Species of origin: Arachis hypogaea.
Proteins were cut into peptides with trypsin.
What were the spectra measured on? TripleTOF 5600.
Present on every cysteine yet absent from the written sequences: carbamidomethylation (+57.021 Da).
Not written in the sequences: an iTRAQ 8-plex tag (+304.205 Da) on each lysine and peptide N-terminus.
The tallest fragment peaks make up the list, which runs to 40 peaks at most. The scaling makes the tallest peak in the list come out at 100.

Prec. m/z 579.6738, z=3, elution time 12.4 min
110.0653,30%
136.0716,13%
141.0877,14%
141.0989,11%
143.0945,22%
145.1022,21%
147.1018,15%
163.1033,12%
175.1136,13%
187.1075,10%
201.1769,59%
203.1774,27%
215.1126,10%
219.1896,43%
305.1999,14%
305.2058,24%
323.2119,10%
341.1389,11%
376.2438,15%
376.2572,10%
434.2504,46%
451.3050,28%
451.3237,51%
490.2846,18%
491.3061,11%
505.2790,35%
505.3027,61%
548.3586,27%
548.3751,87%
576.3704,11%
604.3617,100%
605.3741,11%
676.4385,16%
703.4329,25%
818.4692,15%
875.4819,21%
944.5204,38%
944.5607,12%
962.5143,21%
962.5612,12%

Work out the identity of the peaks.
mz,ion
604.3617,b3
548.3751,y2
505.3027,b2
451.3237,y1
434.2504,b1
944.5204,b7-H2O
703.4329,b4
962.5143,b7
875.4819,b6
676.4385,y4
818.4692,b5
576.3704,a3

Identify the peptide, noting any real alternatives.
EAVVN(+0.98)GSVGAPK 99%

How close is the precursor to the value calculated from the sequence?
Calc. m/z 579.6716, error +3.8 ppm.